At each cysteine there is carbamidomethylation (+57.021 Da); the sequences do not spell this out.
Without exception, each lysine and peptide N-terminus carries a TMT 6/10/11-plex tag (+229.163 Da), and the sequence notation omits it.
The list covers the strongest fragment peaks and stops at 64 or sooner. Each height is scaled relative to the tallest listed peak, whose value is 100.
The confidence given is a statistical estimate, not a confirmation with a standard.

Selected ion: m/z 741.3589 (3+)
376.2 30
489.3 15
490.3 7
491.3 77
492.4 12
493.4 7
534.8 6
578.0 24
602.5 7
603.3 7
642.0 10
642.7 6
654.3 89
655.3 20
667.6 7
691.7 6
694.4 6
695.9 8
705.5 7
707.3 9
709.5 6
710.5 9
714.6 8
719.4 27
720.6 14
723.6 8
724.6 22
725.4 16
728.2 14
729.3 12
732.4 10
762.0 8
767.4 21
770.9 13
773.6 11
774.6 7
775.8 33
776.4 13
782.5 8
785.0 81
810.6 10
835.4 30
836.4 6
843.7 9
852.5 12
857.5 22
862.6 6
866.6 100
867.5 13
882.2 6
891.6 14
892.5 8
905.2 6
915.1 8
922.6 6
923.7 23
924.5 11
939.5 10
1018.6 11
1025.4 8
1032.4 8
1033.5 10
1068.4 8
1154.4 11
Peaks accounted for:
b12++ 866.6
y3 654.3
b11++ 785.0
y2 491.3
b11-H2O++ 775.8
y1 376.2
b5 835.4
b10-H2O++ 719.4
b7++ 578.0
b12-H2O++ 857.5
y4 767.4
y3 13C 655.3
b10++ 728.2
y2 13C 492.4
b7 1154.4
y6 939.5
b4 707.3
y7 1068.4
b6 1025.4
b5 13C 836.4
y7++ 534.8
y9++ 694.4
Proposed sequence: YGQEQW(kyn)EEGDLYDK
Certainty: high, 90%
PTMs: oxidation to kynurenine on W6 | Explained intensity: 61% | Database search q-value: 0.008 | Protein match: Titin (Ttn, A2ASS6) | Protein positions: 1690-1703 | Species: Mus musculus

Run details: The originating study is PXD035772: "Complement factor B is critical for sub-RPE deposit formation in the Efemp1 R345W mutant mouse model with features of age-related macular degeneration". Sampled organism(s): Mus musculus. Protease used: trypsin. Instrument: Orbitrap Fusion Lumos; fragmentation: CID. Fragment tolerance: 0.5 m/z.